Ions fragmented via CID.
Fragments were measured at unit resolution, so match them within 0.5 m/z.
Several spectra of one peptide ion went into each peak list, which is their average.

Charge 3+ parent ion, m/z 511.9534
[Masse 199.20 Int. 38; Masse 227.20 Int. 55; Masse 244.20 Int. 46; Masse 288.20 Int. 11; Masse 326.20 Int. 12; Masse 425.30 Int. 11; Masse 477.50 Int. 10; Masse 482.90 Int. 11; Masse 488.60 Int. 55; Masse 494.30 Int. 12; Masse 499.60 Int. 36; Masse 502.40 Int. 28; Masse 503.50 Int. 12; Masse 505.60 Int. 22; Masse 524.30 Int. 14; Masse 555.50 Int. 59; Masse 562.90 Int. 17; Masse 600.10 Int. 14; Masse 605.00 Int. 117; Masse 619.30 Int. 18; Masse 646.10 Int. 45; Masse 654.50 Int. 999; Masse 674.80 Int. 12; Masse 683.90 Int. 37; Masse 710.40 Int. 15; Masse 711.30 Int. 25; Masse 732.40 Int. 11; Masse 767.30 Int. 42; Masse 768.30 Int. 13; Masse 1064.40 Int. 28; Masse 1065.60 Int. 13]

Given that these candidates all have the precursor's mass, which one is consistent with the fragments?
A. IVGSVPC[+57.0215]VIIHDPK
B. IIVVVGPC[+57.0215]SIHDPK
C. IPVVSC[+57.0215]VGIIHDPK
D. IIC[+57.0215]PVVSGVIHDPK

Option B. A count of matched b and y ions gives 3 for A, 12 for B, 4 for C and 5 for D.

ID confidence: 0.99
What each peak is: y12++ at 654.50 | y11++ at 605.00 | y10++ at 555.50 | b2 at 227.20 | y2 at 244.20 | a2 at 199.20 | y13++ at 711.30 | y9++ at 505.60